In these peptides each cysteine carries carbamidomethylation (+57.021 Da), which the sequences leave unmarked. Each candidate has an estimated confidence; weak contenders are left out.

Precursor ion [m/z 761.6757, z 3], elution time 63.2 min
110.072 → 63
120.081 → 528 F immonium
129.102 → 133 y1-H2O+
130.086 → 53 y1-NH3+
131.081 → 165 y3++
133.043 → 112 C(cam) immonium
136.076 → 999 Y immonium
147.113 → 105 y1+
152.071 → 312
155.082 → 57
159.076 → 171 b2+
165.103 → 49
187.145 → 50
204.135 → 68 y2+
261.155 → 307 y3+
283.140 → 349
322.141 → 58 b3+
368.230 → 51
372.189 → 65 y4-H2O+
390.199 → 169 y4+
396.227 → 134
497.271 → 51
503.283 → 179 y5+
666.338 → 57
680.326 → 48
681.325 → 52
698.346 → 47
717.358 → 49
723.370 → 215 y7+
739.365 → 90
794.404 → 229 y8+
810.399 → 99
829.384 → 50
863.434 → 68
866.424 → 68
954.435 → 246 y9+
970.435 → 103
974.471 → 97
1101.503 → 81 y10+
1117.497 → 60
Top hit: SAYP[+15.9949]GQITSNM[+15.9949]FCAGYLEGGK
Est. probability: 35%
Not ruled out: something else (confidence 65%)
Measured neutral mass: 2282.005 Da

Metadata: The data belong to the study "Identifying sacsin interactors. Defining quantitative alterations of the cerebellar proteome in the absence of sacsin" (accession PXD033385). Species listed for the study: Homo sapiens and Mus musculus. Sample details: strain: C57BL/6; material: cerebellum; genotype: Sacs knockout; extract: whole tissue lysate (8 M urea); method: Orbitrap Exploris 480. Digestion: trypsin. Fragmented by HCD.